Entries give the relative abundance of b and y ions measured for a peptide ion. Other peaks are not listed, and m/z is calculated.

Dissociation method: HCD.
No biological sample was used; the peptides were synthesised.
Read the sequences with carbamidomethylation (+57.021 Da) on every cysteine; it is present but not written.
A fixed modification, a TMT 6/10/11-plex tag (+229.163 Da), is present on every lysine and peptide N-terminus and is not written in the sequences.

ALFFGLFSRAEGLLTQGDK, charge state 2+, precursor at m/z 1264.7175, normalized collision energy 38
1468.815(4) (b11);
1268.735(4) (b9);
1260.700(4) (y10);
1189.663(2) (y9);
1112.634(2) (b8);
1060.620(10) (y8);
1025.602(6) (b7);
1003.599(2) (y7);
890.514(8) (y6);
878.534(12) (b6);
777.430(17) (y5);
765.450(17) (b5);
708.428(15) (b4);
676.383(10) (y4);
561.360(27) (b3);
548.324(21) (y3);
491.303(6) (y2);
414.291(38) (b2);
376.276(100) (y1);
301.207(38) (b1)

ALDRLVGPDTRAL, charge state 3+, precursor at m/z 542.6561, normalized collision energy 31
941.541(2) (y9);
828.457(3) (y8);
729.389(7) (y7);
672.367(2) (y6);
663.380(1) (y12²⁺);
634.364(2) (b10²⁺);
583.840(100) (b9²⁺);
575.315(1) (y5);
549.325(11) (y10²⁺);
529.318(8) (b3);
477.800(3) (b7²⁺);
460.288(53) (y4);
449.290(3) (b6²⁺);
414.291(1) (b2);
399.755(1) (b5²⁺);
365.198(2) (y7²⁺);
343.213(8) (b4²⁺);
336.687(2) (y6²⁺);
203.139(1) (y2);
132.102(1) (y1)

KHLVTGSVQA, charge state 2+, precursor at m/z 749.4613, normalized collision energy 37
1181.741(8) (b7);
1094.709(5) (b6);
1037.687(2) (b5);
936.639(11) (b4);
837.571(16) (b3);
724.487(16) (b2);
704.937(15) (b9²⁺);
640.908(22) (b8²⁺);
591.374(100) (b7²⁺);
587.428(21) (b1);
547.858(57) (b6²⁺);
519.347(32) (b5²⁺);
317.182(3) (y3);
218.114(13) (y2)

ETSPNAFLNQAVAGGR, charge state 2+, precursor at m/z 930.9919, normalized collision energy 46
1502.771(1) (y15);
1402.716(1) (b11);
1401.723(2) (y14);
1314.691(7) (y13);
1217.639(2) (y12);
1203.621(3) (b9);
1103.596(5) (y11);
1089.578(3) (b8);
1032.558(6) (y10);
976.494(21) (b7);
885.490(8) (y9);
829.425(55) (b6);
772.406(11) (y8);
758.388(54) (b5);
658.363(8) (y7);
644.345(1) (b4);
547.292(67) (b3);
530.305(17) (y6);
460.260(51) (b2);
459.267(16) (y5);
360.199(25) (y4);
359.213(100) (b1);
289.162(14) (y3);
232.140(7) (y2);
175.119(39) (y1)

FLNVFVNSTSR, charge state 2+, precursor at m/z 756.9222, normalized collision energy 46
1136.606(4) (y10);
1023.522(6) (y9);
949.571(2) (b6);
909.479(4) (y8);
850.502(21) (b5);
810.410(7) (y7);
703.434(49) (b4);
663.342(6) (y6);
604.366(100) (b3);
564.274(7) (y5);
490.323(32) (b2);
450.231(9) (y4);
377.239(63) (b1);
363.199(7) (y3);
262.151(11) (y2);
175.119(75) (y1)